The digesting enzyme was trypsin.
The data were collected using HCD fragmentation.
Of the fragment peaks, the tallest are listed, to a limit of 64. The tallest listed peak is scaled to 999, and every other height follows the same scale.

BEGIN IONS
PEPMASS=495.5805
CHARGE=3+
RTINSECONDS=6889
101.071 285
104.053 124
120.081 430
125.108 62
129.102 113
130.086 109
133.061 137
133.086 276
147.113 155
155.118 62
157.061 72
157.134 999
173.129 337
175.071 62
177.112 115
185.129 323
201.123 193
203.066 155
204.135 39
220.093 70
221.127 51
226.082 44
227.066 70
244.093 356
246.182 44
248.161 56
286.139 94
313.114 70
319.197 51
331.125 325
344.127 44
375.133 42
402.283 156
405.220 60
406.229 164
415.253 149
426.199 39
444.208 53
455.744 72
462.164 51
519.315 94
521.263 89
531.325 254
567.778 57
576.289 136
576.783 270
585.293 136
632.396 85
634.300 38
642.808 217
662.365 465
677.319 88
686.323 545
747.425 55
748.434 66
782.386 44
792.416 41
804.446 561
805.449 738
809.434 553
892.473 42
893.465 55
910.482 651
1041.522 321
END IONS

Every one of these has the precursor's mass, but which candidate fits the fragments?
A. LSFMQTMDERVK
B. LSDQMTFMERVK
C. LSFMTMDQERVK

Which one? B, LSDQMTFMERVK. How many b and y ions does each candidate match? 7 for A, 16 for B and 7 for C.

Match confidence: 0.99
Annotation: 910.482: y7; 809.434: y6; 686.323: y11++; 662.365: y5; 120.081: Imm-F; 244.093: int(DQ); 173.129: a2; 331.125: int(SDQ); 1041.522: y8; 101.071: Imm-Q; 576.783: y9-NH3++; 531.325: y4; 642.808: y10++; 201.123: b2; 402.283: y3; 147.113: y1; 203.066: int(SD); 585.293: y9++; 576.289: y9-H2O++; 104.053: Imm-M; 129.102: y1-H2O; 130.086: y1-NH3; 521.263: y8++; 677.319: y11-H2O++; 455.744: y7++; 313.114: int(SDQ-H2O); 175.071: int(SD-CO); 405.220: y6++; 444.208: b4; 462.164: int(SDQM); 246.182: y2; 375.133: int(DQM); 892.473: y7-H2O; 426.199: b4-H2O; 634.300: y10-NH3++